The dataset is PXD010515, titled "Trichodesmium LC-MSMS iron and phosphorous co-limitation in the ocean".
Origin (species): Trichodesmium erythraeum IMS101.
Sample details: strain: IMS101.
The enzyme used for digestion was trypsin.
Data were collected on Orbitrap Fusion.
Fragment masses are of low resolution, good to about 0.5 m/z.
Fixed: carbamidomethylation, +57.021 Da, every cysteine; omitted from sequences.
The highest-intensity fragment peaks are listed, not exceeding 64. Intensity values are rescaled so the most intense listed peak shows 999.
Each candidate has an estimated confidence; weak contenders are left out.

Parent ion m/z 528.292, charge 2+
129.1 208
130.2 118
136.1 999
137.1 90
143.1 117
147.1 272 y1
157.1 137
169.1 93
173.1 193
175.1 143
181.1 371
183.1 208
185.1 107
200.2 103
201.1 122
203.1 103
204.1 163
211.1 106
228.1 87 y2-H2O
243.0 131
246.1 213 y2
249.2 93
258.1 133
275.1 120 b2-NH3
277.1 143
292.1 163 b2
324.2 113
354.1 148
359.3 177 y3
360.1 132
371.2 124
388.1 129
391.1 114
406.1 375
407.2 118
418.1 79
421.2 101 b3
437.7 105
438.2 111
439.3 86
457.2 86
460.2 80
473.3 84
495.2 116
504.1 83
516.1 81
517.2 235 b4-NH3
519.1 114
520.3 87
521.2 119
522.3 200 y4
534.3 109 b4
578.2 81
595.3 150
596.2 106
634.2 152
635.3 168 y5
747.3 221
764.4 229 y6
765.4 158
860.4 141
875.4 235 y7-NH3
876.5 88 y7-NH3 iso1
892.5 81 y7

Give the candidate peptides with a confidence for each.
YQEIYIVK - 99%

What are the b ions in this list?
b2, b3 and b4.